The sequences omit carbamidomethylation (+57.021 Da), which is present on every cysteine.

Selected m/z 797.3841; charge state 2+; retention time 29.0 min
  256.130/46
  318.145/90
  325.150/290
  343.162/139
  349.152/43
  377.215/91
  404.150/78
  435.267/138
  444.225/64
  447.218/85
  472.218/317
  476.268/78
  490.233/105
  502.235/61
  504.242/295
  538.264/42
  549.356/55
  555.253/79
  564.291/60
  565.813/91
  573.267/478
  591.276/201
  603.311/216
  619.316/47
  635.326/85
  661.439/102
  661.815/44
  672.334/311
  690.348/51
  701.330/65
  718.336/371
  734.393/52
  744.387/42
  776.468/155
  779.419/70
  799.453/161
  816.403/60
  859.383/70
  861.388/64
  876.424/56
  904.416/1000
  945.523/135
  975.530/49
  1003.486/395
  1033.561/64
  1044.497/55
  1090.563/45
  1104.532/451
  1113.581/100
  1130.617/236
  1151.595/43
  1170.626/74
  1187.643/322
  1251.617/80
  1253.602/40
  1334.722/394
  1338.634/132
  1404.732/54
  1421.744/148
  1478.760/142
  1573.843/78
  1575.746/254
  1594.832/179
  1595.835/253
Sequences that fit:
1) [+27.9949]-NISFTVWDVGGQDK | 90%
Mods: formylation on the N-terminus; Theoretical neutral mass: 1592.7471 Da; Share of listed intensity explained: 51%; Bond coverage: 9 of 13
Fragment annotation: b2 (256.130), b3-H2O (325.150), b3 (343.162), y4 (447.218), b4-H2O (472.218), b4 (490.233), y5 (504.242), b5-H2O (573.267), b5 (591.276), y6 (603.311), b6-H2O (672.334), b6 (690.348), y7 (718.336), b7 (876.424), y8 (904.416), y9 (1003.486), y10 (1104.532), y12 (1338.634)

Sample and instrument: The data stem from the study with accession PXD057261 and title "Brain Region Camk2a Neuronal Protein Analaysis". Material from Mus musculus was analysed. Recorded for this sample: extract: BONCAT-labelled protein enrichment (DBCO beads). Protein cleavage by trypsin. Data acquired on timsTOF Pro.